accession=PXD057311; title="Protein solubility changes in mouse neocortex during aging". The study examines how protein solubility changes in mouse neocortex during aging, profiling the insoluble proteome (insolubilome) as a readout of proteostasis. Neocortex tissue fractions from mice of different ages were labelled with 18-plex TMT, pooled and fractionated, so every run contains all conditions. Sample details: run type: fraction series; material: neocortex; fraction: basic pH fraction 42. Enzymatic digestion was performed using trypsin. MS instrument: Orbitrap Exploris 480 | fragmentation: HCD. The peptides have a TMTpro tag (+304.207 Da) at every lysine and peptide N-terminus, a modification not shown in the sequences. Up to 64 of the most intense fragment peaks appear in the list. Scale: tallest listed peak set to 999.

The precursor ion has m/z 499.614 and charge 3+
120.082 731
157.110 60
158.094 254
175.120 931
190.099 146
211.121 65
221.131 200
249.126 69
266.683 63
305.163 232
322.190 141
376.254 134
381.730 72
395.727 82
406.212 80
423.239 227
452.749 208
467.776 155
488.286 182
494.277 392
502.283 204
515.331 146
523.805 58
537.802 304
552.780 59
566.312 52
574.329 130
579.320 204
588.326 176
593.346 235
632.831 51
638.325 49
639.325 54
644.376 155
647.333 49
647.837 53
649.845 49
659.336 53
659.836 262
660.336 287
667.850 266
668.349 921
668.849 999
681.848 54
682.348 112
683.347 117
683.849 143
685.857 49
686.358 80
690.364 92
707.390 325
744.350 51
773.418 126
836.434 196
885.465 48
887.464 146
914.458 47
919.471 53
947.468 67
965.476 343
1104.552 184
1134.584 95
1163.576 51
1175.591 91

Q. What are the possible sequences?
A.
1. AREENVATFR (almost certain, 99%)

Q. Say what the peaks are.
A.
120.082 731 immonium F
157.110 60 y1-H2O
158.094 254 y1-NH3
175.120 931 y1
190.099 146 n/a
211.121 65 n/a
221.131 200 TF-CO internal
249.126 69 TF internal
266.683 63 b2++
305.163 232 y2-NH3
322.190 141 y2
376.254 134 b1
381.730 72 n/a
395.727 82 b4++
406.212 80 y3-NH3
423.239 227 y3
452.749 208 b5++
467.776 155 n/a
488.286 182 n/a
494.277 392 y4
502.283 204 b6++
515.331 146 b2-NH3
523.805 58 n/a
537.802 304 b7++
552.780 59 y9-NH3++
566.312 52 n/a
574.329 130 n/a
579.320 204 b8-H2O++
588.326 176 b8++
593.346 235 y5
632.831 51 n/a
638.325 49 n/a
639.325 54 n/a
644.376 155 b3-NH3
647.333 49 n/a
647.837 53 n/a
649.845 49 n/a
659.336 53 n/a
659.836 262 n/a
660.336 287 n/a
667.850 266 n/a
668.349 921 n/a
668.849 999 n/a
681.848 54 n/a
682.348 112 n/a
683.347 117 n/a
683.849 143 n/a
685.857 49 n/a
686.358 80 n/a
690.364 92 y6-NH3
707.390 325 y6
744.350 51 n/a
773.418 126 b4-NH3
836.434 196 y7
885.465 48 n/a
887.464 146 b5-NH3
914.458 47 n/a
919.471 53 n/a
947.468 67 y8-H2O
965.476 343 y8
1104.552 184 y9-NH3
1134.584 95 n/a
1163.576 51 n/a
1175.591 91 n/a

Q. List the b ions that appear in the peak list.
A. b1, b2, b4, b5, b6, b7 and b8.